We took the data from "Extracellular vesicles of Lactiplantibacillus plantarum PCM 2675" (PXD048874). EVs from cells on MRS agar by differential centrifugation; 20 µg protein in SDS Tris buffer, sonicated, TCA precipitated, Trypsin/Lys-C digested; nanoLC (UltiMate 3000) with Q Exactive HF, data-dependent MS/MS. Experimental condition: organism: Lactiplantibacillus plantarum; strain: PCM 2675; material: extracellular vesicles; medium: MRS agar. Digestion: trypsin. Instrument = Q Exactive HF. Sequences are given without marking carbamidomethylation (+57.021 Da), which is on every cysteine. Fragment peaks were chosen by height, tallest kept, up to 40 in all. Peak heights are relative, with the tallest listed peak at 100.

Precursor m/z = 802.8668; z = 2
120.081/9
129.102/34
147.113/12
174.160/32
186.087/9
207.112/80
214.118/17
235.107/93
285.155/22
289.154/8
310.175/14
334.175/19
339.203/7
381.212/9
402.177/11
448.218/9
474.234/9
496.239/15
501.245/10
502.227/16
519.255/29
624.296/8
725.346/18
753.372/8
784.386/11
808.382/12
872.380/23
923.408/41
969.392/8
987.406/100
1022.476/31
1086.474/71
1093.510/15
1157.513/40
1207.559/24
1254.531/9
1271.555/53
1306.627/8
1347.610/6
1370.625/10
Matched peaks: 120.081 = Imm-F | 129.102 = y1-18 | 147.113 = y1 | 186.087 = internal NA | 207.112 = a2 | 214.118 = internal VN | 235.107 = b2 | 285.155 = internal VNA | 310.175 = y2 | 334.175 = b3 | 381.212 = y3 | 448.218 = b4 | 496.239 = y4 | 501.245 = b5-18 | 502.227 = b5-17 | 519.255 = b5 | 624.296 = y5 | 725.346 = y6 | 808.382 = y7-64 | 872.380 = y7 | 923.408 = y8-64 | 969.392 = y8-18 | 987.406 = y8 | 1022.476 = y9-64 | 1086.474 = y9 | 1093.510 = y10-64 | 1157.513 = y10 | 1207.559 = y11-64 | 1254.531 = y11-17 | 1271.555 = y11 | 1306.627 = y12-64 | 1370.625 = y12
Candidate peptides:
* SFVNAVDM[+15.9949]TQDAYK - 99%
PTMs: oxidation on M8 | Theoretical neutral mass: 1603.7188 Da | Precursor error: +0.1 ppm | Explained intensity: 90% | Backbone bonds with an ion: 12 of 13 | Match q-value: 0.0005 | Precursor neutral mass: 1603.719 Da | Residues the ladder does not order: S1-F2